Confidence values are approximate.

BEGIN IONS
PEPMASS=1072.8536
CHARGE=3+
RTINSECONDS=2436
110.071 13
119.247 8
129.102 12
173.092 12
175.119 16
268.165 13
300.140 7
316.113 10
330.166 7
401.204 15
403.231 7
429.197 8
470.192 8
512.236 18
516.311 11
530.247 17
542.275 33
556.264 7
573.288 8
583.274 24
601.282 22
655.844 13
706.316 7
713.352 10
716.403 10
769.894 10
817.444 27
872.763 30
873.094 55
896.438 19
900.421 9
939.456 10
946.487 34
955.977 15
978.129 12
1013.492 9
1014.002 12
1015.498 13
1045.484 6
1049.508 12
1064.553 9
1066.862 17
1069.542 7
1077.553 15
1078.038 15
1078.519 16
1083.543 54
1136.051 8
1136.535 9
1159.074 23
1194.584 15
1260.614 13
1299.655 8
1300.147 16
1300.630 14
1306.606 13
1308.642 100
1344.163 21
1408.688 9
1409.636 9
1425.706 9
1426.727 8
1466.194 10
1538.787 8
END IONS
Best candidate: ATLDEAPMAYKDGESVLDNIHETAEIVER
Certainty: 99%
Elemental formula: C137H218N36O51S
Calculated mass: 3215.5292 Da
Precursor mass error: +3.0 ppm
Explained intensity: 74%
Backbone bonds with an ion: 20 of 28
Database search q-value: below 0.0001
Protein: 3'-phosphate/5'-hydroxy nucleic acid ligase (Amuc_0909, B2UQK6)
Protein positions: 332-360
Precursor neutral mass: 3215.539 Da
Explained peaks: y1 +R = 175.12; y3 +VE = 403.23; y4 +I = 516.31; y6 +AE = 716.40; y7 +T = 817.44; y8 +E = 946.49; y9 +H = 1083.54; y9^2 = 542.28; y11^2 +NI = 655.84; y12 +D = 1425.71; y12^2 = 713.35; y13 +L = 1538.79; y13^2 = 769.89; y17^2 = 955.98; y18^2 +D = 1013.49; y19^2 +K = 1077.55; y20^2 +Y = 1159.07; y21^2 +A = 1194.58; y23^2 +PM = 1308.64; y24^2 +A = 1344.16; y25^2 +E = 1408.69; y26^2 +D = 1466.19; y27^3 +L = 1015.50; b2 +AT = 173.09; b4 +LD = 401.20; b5 +E = 530.25; b6 +A = 601.28; b9 +PMA = 900.42; b12 +YKD = 1306.61; b17^2 = 896.44; b21^2 = 1136.05; y23-H2O^2 = 1299.66; y23-NH3^2 = 1300.15; b3-H2O = 268.17; b5-H2O = 512.24; b6-H2O = 583.27; b10-H2O = 1045.48; a6 = 573.29; prec-H2O^3 = 1066.86; internal APM = 300.14; internal DEA = 316.11; internal TLD = 330.17; internal LDEA = 429.20; H immonium = 110.07; y18^2 isotope = 1014.00

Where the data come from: Sample origin: Akkermansia muciniphila ATCC BAA-835. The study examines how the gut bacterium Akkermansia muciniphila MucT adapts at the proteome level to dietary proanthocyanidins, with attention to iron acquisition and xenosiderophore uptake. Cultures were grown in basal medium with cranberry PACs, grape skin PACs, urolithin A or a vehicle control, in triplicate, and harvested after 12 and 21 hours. Sample details: strain: MucT (ATCC BAA-835); material: cells; medium: basal medium; treatment: vehicle control; time: 12 h. Digestion: trypsin. Measured on Orbitrap Exploris 480 (HCD).